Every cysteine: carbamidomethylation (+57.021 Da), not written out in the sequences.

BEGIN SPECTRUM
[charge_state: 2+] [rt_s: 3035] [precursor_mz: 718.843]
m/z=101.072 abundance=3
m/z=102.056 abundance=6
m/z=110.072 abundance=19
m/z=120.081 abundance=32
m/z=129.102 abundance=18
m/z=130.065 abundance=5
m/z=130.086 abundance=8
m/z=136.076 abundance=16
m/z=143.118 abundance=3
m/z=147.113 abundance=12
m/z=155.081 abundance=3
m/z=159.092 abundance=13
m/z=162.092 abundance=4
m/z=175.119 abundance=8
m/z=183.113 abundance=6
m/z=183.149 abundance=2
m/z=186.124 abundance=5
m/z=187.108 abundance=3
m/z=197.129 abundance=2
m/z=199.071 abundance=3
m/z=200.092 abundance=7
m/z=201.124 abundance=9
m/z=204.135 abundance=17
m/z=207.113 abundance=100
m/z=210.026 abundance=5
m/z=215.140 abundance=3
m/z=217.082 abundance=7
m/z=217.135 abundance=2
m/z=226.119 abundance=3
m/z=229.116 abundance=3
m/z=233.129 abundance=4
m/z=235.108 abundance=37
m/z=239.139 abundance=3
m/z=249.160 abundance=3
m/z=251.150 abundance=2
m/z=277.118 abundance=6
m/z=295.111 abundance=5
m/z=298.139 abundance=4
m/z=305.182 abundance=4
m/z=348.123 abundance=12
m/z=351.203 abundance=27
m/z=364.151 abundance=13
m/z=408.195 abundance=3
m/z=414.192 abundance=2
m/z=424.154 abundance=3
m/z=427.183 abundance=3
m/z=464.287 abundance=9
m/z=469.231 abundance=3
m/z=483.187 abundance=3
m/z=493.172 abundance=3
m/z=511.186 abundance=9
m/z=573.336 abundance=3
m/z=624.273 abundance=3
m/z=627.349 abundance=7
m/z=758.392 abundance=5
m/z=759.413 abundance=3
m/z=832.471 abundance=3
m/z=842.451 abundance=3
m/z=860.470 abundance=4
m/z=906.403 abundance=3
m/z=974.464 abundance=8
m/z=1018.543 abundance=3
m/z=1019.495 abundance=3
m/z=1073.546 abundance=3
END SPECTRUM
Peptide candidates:
#1 SFEVSEMYIFGK - very high
Modifications: none
Elemental formula: C67H97N13O20S
Monoisotopic mass: 1435.6694 Da
Cleavages seen: 9 of 11
Identified fragments: 102.06 [imm E]; 120.08 [imm F]; 129.10 [y1-H2O]; 130.09 [y1-NH3]; 136.08 [imm Y]; 147.11 [y1]; 186.12 [y2-H2O]; 187.11 [y2-NH3]; 199.07 [int SE-H2O]; 204.14 [y2]; 207.11 [a2]; 217.08 [int SE]; 235.11 [b2]; 277.12 [int FE]; 295.11 [int MY]; 348.12 [int SEM]; 351.20 [y3]; 364.15 [b3]; 408.20 [int MYI]; 424.15 [int EMY]; 464.29 [y4]; 511.19 [int SEMY]; 627.35 [y5]; 758.39 [y6]; 974.46 [y8]

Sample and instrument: Taxon: Homo sapiens. The sample was digested using trypsin. The method of fragmentation was HCD.